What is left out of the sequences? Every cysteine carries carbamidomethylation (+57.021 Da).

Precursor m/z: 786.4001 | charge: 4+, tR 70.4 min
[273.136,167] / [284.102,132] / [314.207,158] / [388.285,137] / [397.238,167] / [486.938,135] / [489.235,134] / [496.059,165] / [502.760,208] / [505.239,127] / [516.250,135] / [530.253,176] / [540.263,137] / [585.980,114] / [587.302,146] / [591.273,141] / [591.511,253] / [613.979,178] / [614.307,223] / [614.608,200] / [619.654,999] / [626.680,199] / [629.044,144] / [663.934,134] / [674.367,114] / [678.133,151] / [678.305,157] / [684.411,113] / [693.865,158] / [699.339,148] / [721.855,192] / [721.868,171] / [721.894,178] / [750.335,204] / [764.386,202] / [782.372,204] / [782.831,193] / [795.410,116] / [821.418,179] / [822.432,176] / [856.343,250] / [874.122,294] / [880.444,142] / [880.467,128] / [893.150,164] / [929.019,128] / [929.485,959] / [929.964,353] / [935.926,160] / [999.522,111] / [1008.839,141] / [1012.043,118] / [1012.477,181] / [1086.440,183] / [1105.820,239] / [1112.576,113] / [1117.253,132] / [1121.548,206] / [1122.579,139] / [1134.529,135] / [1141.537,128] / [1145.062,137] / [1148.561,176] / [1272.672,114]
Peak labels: none
Rank 1: none found
Measured neutral mass: 3141.571 Da

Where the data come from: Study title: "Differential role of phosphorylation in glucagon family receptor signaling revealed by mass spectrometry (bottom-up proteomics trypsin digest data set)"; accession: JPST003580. The biological source of the sample is Homo sapiens. Conditions of this sample: strain: FreeStyle 293-F; material: cells; treatment: glucagon (1-29); dose: 1 µM; time: 10 min. Digestion was done with trypsin.